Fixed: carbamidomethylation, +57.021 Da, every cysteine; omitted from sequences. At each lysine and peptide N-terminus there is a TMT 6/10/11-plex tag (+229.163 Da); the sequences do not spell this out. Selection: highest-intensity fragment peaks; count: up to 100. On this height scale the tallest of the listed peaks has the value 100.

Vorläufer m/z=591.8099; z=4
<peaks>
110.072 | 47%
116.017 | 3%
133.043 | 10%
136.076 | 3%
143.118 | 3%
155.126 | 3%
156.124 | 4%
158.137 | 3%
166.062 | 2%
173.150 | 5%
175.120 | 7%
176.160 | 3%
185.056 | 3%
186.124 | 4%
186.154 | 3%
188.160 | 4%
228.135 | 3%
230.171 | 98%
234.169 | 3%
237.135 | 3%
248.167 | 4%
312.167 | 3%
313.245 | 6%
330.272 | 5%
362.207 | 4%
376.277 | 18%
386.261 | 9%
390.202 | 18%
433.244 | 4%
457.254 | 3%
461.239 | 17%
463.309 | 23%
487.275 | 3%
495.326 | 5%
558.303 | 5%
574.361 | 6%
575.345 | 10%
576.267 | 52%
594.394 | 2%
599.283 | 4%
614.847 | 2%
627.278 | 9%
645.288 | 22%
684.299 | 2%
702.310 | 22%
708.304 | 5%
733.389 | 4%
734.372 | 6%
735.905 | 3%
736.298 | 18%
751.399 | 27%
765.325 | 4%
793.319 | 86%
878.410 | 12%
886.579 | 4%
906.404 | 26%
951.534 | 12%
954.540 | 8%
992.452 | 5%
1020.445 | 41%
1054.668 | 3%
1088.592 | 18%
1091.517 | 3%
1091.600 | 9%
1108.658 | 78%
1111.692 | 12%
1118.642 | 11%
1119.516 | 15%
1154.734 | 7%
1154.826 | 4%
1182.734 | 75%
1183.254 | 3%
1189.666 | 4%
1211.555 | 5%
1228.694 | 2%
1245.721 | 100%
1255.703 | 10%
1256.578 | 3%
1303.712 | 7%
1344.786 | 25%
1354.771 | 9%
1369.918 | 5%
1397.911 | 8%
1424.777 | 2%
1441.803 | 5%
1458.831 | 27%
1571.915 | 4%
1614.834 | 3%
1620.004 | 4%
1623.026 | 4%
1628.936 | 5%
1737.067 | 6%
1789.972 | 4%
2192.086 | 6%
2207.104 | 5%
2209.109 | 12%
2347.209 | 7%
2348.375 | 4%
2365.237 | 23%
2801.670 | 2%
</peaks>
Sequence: CADCGLNVHKQCSK - 0.99
Modifications: only the fixed ones | Formula: C89[13C]12H169N26[15N]3O29S3 | Calculated monoisotopic mass: 2363.2117 Da | Intensity explained: 64% | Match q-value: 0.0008 | Taxon: Homo sapiens | Precursor neutral mass: 2363.210 Da | Stretches of unproven order: Q11-C12
Peak labels: 1245.721 -> y6; 230.171 -> intact tag; 793.319 -> b5; 1108.658 -> y5; 576.267 -> b3; 110.072 -> H immonium; 1020.445 -> b7; 1458.831 -> y8; 751.399 -> y4; 906.404 -> b6; 1344.786 -> y7; 463.309 -> y2; 376.277 -> y1; 736.298 -> b4; 390.202 -> b1; 461.239 -> b2; 1119.516 -> b8; 878.410 -> a6; 133.043 -> C(cam) immonium; 734.372 -> y4-NH3; 708.304 -> a4; 495.326 -> int. HK; 1441.803 -> y8-NH3; 1628.936 -> y10; 992.452 -> a7; 362.207 -> a1; 1571.915 -> y9; 765.325 -> a5; 733.389 -> y4-H2O; 433.244 -> a2; 237.135 -> int. VH; 228.135 -> int. LN; 1256.578 -> b9; 1091.517 -> a8; 594.394 -> int. VHK; 1228.694 -> y6-NH3; 614.847 -> y6-NH3^2+

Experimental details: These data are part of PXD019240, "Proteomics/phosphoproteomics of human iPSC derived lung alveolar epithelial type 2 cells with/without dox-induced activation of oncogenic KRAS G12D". Taxon: Homo sapiens. Sample conditions: strain: iPSC line with NKX2-1 GFP and SFTPC tdTomato reporters; material: iPSC-derived alveolar epithelial type 2 cells; genotype: doxycycline-inducible KRAS G12D in AAVS1; extract: whole proteome; tmt mix: doxycycline vs vehicle. The proteins were cleaved with trypsin. The spectra were recorded on Q Exactive HF-X. Note that fragments of known charge are reported as if singly charged.